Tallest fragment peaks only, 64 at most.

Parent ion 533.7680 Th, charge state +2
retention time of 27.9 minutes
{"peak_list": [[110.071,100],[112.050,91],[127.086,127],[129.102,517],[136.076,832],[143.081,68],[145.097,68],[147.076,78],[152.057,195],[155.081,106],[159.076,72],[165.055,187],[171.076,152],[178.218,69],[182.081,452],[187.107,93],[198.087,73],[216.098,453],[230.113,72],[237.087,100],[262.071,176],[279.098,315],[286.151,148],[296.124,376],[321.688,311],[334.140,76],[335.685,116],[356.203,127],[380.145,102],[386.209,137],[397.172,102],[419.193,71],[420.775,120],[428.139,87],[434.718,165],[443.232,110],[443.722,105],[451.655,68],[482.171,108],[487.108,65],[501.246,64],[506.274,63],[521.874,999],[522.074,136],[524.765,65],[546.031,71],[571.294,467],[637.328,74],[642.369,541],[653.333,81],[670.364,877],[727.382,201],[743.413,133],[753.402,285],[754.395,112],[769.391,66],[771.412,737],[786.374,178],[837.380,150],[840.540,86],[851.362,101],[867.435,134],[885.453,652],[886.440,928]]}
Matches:
* AQRSQVTNY: 0.99
Modifications: none; Formula: C44H71N15O16; Precursor mass error: +1.1 ppm; Organism: Homo sapiens; Residues the ladder does not order: A1-Q2
Fragment matches: 136.076 is immonium Y; 182.081 is y_1; 198.087 is int. SQ-H2O; 216.098 is int. SQ; 279.098 is y_2-NH3; 286.151 is b_5²⁺; 296.124 is y_2; 335.685 is b_6²⁺; 356.203 is b_3; 380.145 is y_3-NH3; 386.209 is b_7²⁺; 397.172 is y_3; 434.718 is b_8-NH3²⁺; 443.232 is b_4; 524.765 is parent-H2O²⁺; 571.294 is b_5; 642.369 is a_6; 653.333 is b_6-NH3; 670.364 is b_6; 743.413 is a_7; 753.402 is b_7-H2O; 771.412 is b_7; 867.435 is y_7; 885.453 is b_8

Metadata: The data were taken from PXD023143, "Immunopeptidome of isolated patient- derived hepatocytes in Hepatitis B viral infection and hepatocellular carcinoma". Organism(s): Homo sapiens. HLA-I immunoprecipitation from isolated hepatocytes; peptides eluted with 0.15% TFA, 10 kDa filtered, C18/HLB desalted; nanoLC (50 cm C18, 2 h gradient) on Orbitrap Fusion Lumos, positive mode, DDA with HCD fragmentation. Sample details: extract: HLA-I bound peptides (immunoprecipitation). Enzyme: none (no digestion step). Precursors were fragmented using HCD; instrument: Orbitrap Fusion Lumos.